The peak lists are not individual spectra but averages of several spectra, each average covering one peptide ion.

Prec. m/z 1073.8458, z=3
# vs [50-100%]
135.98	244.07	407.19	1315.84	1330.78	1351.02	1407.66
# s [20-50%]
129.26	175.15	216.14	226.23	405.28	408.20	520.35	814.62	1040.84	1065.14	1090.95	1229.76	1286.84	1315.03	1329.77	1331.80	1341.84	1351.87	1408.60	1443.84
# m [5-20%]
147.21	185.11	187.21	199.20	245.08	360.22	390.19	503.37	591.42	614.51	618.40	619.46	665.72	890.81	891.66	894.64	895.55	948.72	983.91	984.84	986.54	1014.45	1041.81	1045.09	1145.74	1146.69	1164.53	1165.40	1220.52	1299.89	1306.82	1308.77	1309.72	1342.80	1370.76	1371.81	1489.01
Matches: {"NEYLAGDEFTLADLSHLPN[+0.9840]SHYIVNTER": "fair, 65%", "NEYLAGDEFTLADLSHLPNSHYIVN[+0.9840]TER": "speculative, 30%"}
Fragment assignments, taking the likeliest candidate:
- 1351.02: y24²⁺ or b24²⁺
- 407.19: b3
- 1330.78: y11
- 244.07: b2
- 135.98: imm Y
- 1407.66: y25²⁺
- 1331.80: y11 iso1
- 520.35: b4
- 1315.03: y23²⁺
- 408.20: b3 iso1
- 175.15: y1
- 226.23: b2-H2O
- 405.28: y3
- 216.14: a2
- 1443.84: y12
- 1286.84: y22²⁺
- 1341.84: y24-H2O²⁺
- 1040.84: y18²⁺
- 1489.01: y26²⁺
- 948.72: y16²⁺
- 390.19: b3-NH3
- 1164.53: y20²⁺
- 894.64: y7
- 618.40: y5
- 503.37: b4-NH3
- 983.91: y17²⁺
- 591.42: b5

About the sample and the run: Taxonomy: Zea mays. Fragmentation type: HCD. Low-resolution MS/MS; allow 0.5 m/z on fragment masses.